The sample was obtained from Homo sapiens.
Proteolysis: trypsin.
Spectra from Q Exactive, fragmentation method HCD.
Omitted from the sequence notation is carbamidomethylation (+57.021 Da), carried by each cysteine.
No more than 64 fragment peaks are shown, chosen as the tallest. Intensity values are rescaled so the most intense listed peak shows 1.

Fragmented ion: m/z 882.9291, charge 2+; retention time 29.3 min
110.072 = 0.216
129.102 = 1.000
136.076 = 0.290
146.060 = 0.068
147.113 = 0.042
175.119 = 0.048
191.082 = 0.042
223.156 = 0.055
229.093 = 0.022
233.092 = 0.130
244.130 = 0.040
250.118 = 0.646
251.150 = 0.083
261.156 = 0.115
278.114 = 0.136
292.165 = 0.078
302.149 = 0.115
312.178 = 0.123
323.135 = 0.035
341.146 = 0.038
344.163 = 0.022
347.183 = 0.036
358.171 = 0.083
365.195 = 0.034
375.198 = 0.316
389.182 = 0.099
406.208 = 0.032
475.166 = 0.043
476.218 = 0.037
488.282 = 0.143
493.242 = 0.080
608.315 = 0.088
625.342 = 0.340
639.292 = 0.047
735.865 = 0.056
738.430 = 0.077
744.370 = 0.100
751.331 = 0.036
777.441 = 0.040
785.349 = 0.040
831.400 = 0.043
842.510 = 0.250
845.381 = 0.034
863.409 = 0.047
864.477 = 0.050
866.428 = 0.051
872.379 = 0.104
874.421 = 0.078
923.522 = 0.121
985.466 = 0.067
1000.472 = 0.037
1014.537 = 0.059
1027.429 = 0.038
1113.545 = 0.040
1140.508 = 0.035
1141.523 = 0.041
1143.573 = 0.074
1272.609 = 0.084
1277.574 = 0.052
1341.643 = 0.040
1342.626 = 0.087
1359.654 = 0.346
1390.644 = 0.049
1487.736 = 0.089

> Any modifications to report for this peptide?
No modification to report.

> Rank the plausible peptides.
- NYKSEEEFIHINNK (near certain)

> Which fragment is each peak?
y1 +K 147.11 | y2 +N 261.16 | y3 +N 375.20 | y4 +I 488.28 | y5 +H 625.34 | y6 +I 738.43 | y8 +EF 1014.54 | y9 +E 1143.57 | y10 +E 1272.61 | y11 +S 1359.65 | y12 +K 1487.74 | y12++ 744.37 | b2 +NY 278.11 | b3 +K 406.21 | b4 +S 493.24 | b6 +EE 751.33 | b8 +EF 1027.43 | b9 +I 1140.51 | b10 +H 1277.57 | b10++ 639.29 | b11 +I 1390.64 | y1-H2O 129.10 | y2-NH3 244.13 | y3-NH3 358.17 | y5-NH3 608.32 | y11-H2O 1341.64 | y11-NH3 1342.63 | y12-NH3++ 735.87 | b3-NH3 389.18 | b4-NH3 476.22 | a2 250.12 | prec-NH3++ 874.42 | int(IH-CO) 223.16 | int(NN) 229.09 | int(IH) 251.15 | int(YK) 292.17 | int(HIN) 365.20 | int(SEEE) 475.17 | H immonium 110.07 | Y immonium 136.08

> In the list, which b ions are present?
b2, b3, b4, b6, b8, b9, b10 and b11.

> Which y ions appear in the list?
y1, y2, y3, y4, y5, y6, y8, y9, y10, y11 and y12.

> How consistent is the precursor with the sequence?
A theoretical m/z of 882.9312 puts the error at -2.4 ppm.

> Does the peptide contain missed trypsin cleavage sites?
1 altogether: after K3.